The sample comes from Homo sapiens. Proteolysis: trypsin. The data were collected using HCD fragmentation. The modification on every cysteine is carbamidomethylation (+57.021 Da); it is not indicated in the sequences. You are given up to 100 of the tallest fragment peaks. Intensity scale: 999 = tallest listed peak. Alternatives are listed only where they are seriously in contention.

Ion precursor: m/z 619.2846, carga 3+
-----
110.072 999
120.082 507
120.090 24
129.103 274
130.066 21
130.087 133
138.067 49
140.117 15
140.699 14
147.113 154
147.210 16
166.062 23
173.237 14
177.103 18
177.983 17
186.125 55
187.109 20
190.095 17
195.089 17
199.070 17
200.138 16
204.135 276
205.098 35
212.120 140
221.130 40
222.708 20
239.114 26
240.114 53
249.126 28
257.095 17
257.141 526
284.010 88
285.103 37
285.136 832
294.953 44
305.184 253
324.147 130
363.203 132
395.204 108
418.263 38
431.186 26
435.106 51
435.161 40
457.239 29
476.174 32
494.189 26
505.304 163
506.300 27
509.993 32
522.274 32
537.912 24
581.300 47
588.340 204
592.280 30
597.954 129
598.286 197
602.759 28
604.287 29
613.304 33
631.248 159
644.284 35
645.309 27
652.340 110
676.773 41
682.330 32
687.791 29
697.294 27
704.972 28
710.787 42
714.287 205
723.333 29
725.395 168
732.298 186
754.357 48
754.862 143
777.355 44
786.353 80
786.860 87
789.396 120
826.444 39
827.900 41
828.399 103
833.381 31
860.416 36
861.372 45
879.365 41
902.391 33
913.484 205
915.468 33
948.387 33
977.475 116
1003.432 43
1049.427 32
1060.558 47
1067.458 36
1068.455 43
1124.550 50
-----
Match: HFGSSDTFSTHM(+15.99)SLTGK [very strong]
Error: +6.1 ppm; Explained intensity: 81%; From protein: DmX-like protein 1 (DMXL1, Q9Y485); Position in protein: 1827-1843; Measured neutral mass: 1854.832 Da; Stretches of unproven order: H1-F2, G3-D6, S9-T10
Assignments:
- 110.072: H immonium
- 285.136: b2
- 257.141: a2
- 120.082: F immonium
- 204.135: y2
- 129.103: y1-H2O
- 305.184: y3
- 714.287: b7-H2O
- 913.484: y9-CH4SO
- 588.340: y6-CH4SO
- 598.286: prec-CH4SO+++ 13C
- 732.298: b7
- 725.395: y7-CH4SO
- 505.304: y5
- 631.248: b6
- 147.113: y1
- 130.087: y1-NH3
- 363.203: y7-CH4SO++
- 324.147: b3-H2O
- 597.954: prec-CH4SO+++
- 789.396: y7
- 977.475: y9
- 652.340: y6
- 395.204: y7++
- 786.860: y15++ 13C
- 786.353: y15++
- 186.125: y2-H2O
- 1124.550: y10
- 754.357: y15-CH4SO++
- 581.300: y11-CH4SO++
- 861.372: b8-H2O
- 777.355: y15-H2O++
- 1068.455: b10 13C
- 710.787: b13-H2O++
- 879.365: b8
- 221.130: int TF-CO
- 826.444: y8-CH4SO
- 418.263: y4
- 285.103: int HM(+15.99)
- 1067.458: b10
- 205.098: int FG
- 613.304: y11++
- 948.387: b9-H2O
- 1049.427: b10-H2O
- 604.287: y11-H2O++
- 249.126: int TF
- 602.759: b11++
- 431.186: b8-H2O++
- 239.114: int TH
- 187.109: y2-NH3
- 177.103: int FG-CO